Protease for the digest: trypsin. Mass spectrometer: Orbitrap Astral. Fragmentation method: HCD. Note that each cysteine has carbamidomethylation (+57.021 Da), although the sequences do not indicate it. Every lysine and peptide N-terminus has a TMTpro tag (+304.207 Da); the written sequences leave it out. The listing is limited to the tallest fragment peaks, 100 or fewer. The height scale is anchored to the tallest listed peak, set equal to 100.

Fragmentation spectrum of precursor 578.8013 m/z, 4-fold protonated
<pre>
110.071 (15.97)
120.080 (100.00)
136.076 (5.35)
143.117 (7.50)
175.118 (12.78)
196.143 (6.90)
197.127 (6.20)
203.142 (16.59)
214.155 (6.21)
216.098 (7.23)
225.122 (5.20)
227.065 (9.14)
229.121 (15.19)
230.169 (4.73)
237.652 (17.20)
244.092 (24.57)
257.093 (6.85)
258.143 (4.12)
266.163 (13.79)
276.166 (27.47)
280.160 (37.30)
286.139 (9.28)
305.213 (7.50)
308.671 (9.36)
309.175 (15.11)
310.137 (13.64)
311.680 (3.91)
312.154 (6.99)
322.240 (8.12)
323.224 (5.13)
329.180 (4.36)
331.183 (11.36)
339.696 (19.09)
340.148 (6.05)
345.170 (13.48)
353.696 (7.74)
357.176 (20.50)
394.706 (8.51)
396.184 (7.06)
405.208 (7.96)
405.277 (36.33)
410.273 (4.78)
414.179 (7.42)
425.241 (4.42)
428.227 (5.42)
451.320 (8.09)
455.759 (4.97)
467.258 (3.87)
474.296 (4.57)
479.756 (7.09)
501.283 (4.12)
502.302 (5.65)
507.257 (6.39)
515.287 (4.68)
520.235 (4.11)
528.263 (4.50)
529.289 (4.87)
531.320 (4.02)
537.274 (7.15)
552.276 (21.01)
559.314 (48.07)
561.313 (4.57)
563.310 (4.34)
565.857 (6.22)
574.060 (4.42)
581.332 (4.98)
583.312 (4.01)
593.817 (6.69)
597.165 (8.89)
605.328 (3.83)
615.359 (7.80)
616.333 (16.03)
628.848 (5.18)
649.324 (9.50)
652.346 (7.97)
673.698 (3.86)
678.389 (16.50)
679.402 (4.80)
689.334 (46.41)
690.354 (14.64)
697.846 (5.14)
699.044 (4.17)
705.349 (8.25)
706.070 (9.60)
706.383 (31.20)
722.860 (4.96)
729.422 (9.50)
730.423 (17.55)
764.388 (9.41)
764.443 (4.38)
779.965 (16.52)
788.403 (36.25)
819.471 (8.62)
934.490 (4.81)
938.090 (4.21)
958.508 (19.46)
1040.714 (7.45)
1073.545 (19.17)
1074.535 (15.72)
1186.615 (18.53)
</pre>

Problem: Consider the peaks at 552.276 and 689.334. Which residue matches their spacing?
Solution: A gap of 137.058 fits histidine (H), residue mass 137.059.

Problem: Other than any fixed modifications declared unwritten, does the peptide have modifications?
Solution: Yes, namely oxidation on M1.

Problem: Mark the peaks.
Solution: imm F at 120.080, b3-64 at 559.314, y5 at 689.334, y6 at 788.403, b4-64 at 706.383, y2 at 276.166, y4 at 552.276, internal-IDQ at 357.176, y8 at 958.508, y10 at 1186.615, imm H at 110.071, y5^2+ at 345.170, y1 at 175.118, y11-17^2+ at 649.324, internal-IDG at 286.139, b5-64 at 819.471, y6^2+ at 394.706, y3 at 405.208, intact tag at 305.213, internal-HFE at 414.179, y9^2+ at 537.274, y8^2+ at 479.756, y10^2+ at 593.817, b6-64 at 934.490, y9-18^2+ at 528.263

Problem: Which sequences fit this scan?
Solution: M(+15.99)NGFIDQIDGIVHFETR, probability 90%